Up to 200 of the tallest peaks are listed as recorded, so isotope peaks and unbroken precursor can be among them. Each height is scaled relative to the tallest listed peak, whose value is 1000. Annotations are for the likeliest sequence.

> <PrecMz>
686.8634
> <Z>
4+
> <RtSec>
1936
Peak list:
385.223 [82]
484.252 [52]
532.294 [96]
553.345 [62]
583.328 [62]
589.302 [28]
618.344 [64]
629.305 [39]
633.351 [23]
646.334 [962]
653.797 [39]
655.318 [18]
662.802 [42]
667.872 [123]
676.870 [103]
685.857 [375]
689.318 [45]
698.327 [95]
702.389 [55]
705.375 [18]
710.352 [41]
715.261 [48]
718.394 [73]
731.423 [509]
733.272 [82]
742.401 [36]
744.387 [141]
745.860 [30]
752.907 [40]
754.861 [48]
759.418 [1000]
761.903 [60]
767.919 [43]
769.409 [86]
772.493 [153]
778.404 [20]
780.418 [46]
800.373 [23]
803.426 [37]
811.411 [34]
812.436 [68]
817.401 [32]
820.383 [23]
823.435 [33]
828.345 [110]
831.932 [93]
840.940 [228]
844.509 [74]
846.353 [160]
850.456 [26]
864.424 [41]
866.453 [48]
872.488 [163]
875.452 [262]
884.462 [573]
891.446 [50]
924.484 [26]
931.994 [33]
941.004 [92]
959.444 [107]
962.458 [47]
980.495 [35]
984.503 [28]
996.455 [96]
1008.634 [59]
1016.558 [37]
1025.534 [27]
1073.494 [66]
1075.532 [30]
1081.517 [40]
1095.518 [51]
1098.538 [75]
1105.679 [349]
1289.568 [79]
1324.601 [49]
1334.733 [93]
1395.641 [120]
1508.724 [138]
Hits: unidentified

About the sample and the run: Organism of origin: Arabidopsis thaliana. Sample conditions: material: rosette leaf, StrepTactin affinity eluate. The protease here was trypsin. The data come from Q Exactive.